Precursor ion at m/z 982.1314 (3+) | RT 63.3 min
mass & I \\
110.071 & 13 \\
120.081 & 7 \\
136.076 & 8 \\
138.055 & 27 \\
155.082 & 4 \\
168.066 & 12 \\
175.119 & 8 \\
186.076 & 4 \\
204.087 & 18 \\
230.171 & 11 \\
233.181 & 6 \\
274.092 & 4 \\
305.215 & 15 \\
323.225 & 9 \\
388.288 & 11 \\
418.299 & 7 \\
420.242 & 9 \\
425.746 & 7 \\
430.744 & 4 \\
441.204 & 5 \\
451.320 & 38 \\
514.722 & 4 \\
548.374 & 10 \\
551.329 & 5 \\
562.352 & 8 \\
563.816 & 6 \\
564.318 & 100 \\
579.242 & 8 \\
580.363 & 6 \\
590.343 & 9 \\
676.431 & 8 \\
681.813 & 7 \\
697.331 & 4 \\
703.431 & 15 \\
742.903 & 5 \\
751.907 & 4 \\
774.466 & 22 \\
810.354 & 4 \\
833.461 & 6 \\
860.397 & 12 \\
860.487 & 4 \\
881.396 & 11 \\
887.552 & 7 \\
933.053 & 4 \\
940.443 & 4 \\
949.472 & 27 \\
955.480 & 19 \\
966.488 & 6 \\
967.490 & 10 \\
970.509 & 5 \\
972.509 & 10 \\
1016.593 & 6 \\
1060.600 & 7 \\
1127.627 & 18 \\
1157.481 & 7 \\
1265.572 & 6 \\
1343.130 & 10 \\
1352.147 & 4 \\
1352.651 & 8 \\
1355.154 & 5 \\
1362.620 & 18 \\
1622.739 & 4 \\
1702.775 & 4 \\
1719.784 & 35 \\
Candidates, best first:
#1 [TMTpro]-QNFRPPT[Phospho]PPYPGPGGGGWGSGSSFR: 90%
Modifications: a TMTpro tag on the N-terminus and phosphorylation on T7
Molecular formula: C124[13C]7H188N35[15N]2O39P
Mass error: -1.9 ppm
Backbone bonds with an ion: 7 of 24
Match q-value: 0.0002
Observed mass: 2943.372 Da
Order not shown by the fragments: Q1-R4, P5-T7, P9-Y10, G12-W18, G19-F24
Peak annotations:
ion	m/z
b7-H3PO4(2+)	564.32
y18	1719.78
precursor-H3PO4(3+)	949.47
y15	1362.62
b7-H3PO4	1127.63
whole tag	305.22
y18(2+)	860.40
imm Y	136.08
y1	175.12
b4(2+)	425.75
y15(2+)	681.81
imm F	120.08
b4-NH3	833.46
y14	1265.57
b10-H3PO4(2+)	742.90
y18-NH3	1702.78
y17	1622.74
y7	697.33

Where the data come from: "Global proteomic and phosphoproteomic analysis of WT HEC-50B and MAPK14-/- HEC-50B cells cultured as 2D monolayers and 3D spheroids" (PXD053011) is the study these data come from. The sample was taken from Homo sapiens. Experimental condition: strain: HEC-50B; material: cells; time: 12 days culture; extract: phosphopeptides (Fe-NTA enrichment); mixed conditions: wild type and MAPK14 knockout, 2D monolayer and 3D spheroid; fraction: 1. Digestion was done with trypsin. Instrument: Orbitrap Exploris 480, HCD.